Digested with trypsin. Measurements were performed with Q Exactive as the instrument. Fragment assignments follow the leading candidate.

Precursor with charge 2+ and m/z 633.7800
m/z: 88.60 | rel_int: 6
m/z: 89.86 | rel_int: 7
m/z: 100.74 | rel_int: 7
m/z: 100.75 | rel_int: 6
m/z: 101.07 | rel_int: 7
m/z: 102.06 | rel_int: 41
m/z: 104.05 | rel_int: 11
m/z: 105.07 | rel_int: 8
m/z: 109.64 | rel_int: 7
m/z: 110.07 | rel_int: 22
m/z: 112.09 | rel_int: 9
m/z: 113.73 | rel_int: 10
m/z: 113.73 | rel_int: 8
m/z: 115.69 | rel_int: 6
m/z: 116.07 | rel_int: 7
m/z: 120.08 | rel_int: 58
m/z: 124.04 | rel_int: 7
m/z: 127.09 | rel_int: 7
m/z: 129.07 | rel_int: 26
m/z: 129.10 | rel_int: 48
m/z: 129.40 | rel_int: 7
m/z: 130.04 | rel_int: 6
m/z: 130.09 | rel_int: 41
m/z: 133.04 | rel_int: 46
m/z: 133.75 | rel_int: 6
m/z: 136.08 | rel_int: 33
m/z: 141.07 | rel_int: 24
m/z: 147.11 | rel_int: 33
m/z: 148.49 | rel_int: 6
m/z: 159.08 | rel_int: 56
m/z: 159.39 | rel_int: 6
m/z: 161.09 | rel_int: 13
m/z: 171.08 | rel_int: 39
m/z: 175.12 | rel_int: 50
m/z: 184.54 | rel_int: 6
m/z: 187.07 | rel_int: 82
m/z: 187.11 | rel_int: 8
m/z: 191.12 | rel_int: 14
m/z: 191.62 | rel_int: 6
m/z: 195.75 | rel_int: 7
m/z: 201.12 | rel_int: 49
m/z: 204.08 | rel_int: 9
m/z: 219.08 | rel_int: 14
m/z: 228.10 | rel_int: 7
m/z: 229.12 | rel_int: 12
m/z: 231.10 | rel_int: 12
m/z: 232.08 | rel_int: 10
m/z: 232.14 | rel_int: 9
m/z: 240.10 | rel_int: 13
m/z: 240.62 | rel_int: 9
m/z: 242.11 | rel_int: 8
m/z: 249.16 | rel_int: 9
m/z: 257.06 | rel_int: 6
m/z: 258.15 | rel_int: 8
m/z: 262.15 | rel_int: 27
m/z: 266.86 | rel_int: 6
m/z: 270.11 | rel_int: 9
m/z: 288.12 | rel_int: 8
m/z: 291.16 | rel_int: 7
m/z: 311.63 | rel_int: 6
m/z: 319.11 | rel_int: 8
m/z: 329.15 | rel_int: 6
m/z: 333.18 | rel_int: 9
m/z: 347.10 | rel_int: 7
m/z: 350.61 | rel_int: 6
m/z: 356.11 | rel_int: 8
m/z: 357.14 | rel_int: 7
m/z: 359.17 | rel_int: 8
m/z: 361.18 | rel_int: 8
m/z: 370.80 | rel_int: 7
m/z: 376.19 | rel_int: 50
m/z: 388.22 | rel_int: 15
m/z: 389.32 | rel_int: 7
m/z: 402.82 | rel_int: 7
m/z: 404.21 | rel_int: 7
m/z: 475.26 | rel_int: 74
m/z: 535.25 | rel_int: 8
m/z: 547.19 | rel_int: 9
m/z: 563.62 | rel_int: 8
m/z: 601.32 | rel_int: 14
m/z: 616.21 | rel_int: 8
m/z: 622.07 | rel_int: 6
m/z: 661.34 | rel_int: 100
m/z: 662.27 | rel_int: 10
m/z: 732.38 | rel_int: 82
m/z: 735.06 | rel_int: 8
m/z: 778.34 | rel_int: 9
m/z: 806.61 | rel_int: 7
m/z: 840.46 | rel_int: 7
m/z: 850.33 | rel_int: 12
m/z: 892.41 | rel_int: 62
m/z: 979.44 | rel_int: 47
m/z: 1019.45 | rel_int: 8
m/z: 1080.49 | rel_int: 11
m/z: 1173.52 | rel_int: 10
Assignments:
175.12	y1
262.15	y2
376.19	y3
475.26	y4
661.34	y5
732.38	y6
892.41	y7
979.44	y8
1080.49	y9
187.07	b2
288.12	b3
359.17	y3-NH3
270.11	b3-H2O
357.14	b4-H2O
159.08	a2
319.11	SC[Carbamidomethyl]A internal
102.06	Imm-E
112.09	Imm-R-NH3
133.04	Imm-C(cam)
Peptide: GETSC[Carbamidomethyl]AWVNSR [confident]
Molecular formula: C51H79N17O19S
Precursor error: -0.3 ppm
Intensity explained: 46%
Cleavages seen: 9 of 10
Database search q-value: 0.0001
Precursor neutral mass: 1265.545 Da
Order not fixed by the main ion series: G1-E2